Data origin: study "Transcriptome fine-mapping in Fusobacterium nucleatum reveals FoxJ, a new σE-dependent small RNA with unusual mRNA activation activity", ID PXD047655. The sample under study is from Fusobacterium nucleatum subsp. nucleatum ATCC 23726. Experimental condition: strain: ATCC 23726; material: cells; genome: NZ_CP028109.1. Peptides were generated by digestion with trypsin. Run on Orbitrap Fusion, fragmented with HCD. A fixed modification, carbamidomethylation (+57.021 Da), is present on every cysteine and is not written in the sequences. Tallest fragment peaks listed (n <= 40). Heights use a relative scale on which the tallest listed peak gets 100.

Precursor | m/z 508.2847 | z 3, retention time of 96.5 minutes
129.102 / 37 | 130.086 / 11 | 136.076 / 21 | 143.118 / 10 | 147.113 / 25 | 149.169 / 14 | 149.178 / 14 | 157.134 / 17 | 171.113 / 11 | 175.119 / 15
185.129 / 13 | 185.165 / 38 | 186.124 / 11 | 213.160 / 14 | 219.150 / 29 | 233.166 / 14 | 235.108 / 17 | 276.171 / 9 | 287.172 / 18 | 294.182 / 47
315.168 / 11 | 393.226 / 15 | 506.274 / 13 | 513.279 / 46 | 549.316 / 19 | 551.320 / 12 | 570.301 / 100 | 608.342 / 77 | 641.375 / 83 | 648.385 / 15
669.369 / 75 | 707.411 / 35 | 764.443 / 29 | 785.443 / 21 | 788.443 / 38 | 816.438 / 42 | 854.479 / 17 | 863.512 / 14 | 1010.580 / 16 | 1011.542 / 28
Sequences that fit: {"RLGADGVFVGSGIFK": 0.99}
Formula: C70H111N19O19 | Calculated monoisotopic mass: 1521.8304 Da | Precursor mass error: +1.3 ppm | Bonds covered: 8 of 14
Peak annotations:
129.102 / 37 <y(1)-H2O> | 130.086 / 11 <y(1)-NH3> | 136.076 / 21 <unassigned> | 143.118 / 10 <int(LG-CO)> | 147.113 / 25 <y(1)> | 149.169 / 14 <unassigned> | 149.178 / 14 <unassigned> | 157.134 / 17 <unassigned> | 171.113 / 11 <int(LG)> | 175.119 / 15 <unassigned>
185.129 / 13 <unassigned> | 185.165 / 38 <unassigned> | 186.124 / 11 <unassigned> | 213.160 / 14 <unassigned> | 219.150 / 29 <unassigned> | 233.166 / 14 <unassigned> | 235.108 / 17 <unassigned> | 276.171 / 9 <y(2)-H2O> | 287.172 / 18 <unassigned> | 294.182 / 47 <y(2)>
315.168 / 11 <int(GSGI)> | 393.226 / 15 <unassigned> | 506.274 / 13 <unassigned> | 513.279 / 46 <b(5)> | 549.316 / 19 <unassigned> | 551.320 / 12 <y(5)> | 570.301 / 100 <b(6)> | 608.342 / 77 <y(6)> | 641.375 / 83 <a(7)> | 648.385 / 15 <unassigned>
669.369 / 75 <b(7)> | 707.411 / 35 <y(7)> | 764.443 / 29 <unassigned> | 785.443 / 21 <unassigned> | 788.443 / 38 <a(8)> | 816.438 / 42 <b(8)> | 854.479 / 17 <y(8)> | 863.512 / 14 <unassigned> | 1010.580 / 16 <unassigned> | 1011.542 / 28 <unassigned>